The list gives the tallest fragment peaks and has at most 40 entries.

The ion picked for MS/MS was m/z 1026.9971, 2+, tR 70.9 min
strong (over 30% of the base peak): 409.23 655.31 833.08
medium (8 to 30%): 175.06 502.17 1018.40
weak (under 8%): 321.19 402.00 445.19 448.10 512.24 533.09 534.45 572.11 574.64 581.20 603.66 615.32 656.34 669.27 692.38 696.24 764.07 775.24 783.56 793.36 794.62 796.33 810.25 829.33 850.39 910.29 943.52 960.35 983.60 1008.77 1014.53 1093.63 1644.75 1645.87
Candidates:
1) AAMDSGVATRPILDMDAYR - 90%
Mods: none; Elemental formula: C86H141N25O29S2; Calculated monoisotopic mass: 2051.9768 Da; Bond coverage: 6 of 18; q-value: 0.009
Fragment annotation:
- 175.06: y1
- 321.19: y2-NH3
- 409.23: y3
- 448.10: a5
- 533.09: b6
- 655.31: y5
- 656.34: y5 13C
- 833.08: y15++
- 943.52: b10-NH3
- 960.35: b10
- 1093.63: y9
- 1644.75: b16
- 1645.87: b16 13C

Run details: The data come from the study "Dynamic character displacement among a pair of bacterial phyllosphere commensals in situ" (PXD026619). Species listed for the study: Rhizobium sp. Leaf68 and Sphingomonas sp. Leaf257. The sample was digested using trypsin. Acquisition: HCD on Orbitrap Fusion. Fragment masses are of low resolution, good to about 0.5 m/z.